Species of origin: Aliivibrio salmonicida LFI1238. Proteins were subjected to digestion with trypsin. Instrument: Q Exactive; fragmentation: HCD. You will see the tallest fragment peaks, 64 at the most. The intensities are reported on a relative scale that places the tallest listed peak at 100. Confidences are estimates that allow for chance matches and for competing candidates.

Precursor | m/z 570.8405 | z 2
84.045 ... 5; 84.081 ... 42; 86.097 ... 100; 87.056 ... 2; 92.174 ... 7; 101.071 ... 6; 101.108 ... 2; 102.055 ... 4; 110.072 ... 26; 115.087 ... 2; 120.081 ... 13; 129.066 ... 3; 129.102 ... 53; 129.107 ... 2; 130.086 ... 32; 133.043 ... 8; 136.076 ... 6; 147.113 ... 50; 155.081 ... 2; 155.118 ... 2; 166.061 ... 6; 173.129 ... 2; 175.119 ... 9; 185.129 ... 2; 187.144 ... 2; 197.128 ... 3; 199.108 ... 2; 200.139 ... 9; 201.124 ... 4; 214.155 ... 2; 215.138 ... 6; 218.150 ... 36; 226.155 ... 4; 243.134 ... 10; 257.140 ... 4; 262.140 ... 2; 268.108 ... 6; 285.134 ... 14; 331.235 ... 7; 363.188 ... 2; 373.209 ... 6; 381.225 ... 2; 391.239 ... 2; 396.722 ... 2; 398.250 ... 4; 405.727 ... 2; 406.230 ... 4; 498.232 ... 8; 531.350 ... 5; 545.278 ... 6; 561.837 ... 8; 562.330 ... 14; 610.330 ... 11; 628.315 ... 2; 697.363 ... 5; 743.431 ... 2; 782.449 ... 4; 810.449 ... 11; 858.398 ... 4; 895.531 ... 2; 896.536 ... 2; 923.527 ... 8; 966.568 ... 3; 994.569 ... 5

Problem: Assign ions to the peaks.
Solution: 84.045: immonium Q-NH3 | 84.081: immonium K-NH3 | 86.097: immonium L/I | 101.071: a1+ | 101.108: immonium K | 129.102: y1-H2O+ | 130.086: y1-NH3+ | 147.113: y1+ | 185.129: int. LA | 200.139: y2-H2O+ | 201.124: y2-NH3+ | 214.155: a2+ | 218.150: y2+ | 331.235: y3+ | 381.225: b3-NH3+ | 396.722: b7-H2O++ | 398.250: b3+ | 405.727: b7++ | 531.350: y5+ | 561.837: parent-H2O++ | 562.330: parent-NH3++ | 610.330: b5+ | 697.363: b6+ | 743.431: y7+ | 782.449: a7+ | 810.449: b7+ | 895.531: a8+ | 923.527: b8+ | 966.568: a9+ | 994.569: b9+

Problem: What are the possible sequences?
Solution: QLRPN[Deamidated]SLLAK, 95%

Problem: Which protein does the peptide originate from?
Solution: Large ribosomal subunit protein bL35 (rpmI, B6EN32), residues 42 to 51.

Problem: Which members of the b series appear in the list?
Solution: b3, b5, b6, b7, b8 and b9.